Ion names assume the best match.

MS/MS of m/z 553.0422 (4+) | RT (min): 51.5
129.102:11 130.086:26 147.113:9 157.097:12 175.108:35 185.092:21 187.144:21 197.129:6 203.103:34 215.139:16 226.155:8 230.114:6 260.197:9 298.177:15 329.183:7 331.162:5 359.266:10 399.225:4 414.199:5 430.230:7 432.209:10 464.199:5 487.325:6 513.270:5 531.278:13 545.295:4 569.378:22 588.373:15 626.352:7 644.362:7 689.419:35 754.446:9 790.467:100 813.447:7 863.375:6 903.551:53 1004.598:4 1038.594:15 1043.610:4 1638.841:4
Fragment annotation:
m/z 569.378: y5
m/z 1038.594: y9
m/z 1638.841: y15
m/z 329.183: b4
m/z 813.447: b9
Sequence: AGVTLEGGKDQDPKEDPVVVR
Est. probability: 90%
Close rivals: none
Modifications: none
Error: +0.5 ppm
Intensity explained: 9%
Backbone bonds with an ion: 5 of 20
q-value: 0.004
Precursor neutral mass: 2208.140 Da
Order not fixed by the main ion series: A1-T4, L5-E6, G7-K9, D10-D12, P13-D16, P17-R21
Probable second peptide in the scan: TTITTTQVLK [z=2] - y1 147.113, b2 203.103, y2 260.197, y3 359.266, y4 487.325, y5 588.373, y6 689.419, y7 790.467, y8 903.551, y9 1004.598

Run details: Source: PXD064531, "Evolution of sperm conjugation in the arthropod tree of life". Proteolysis: trypsin. The peptides were measured on Orbitrap Fusion Lumos.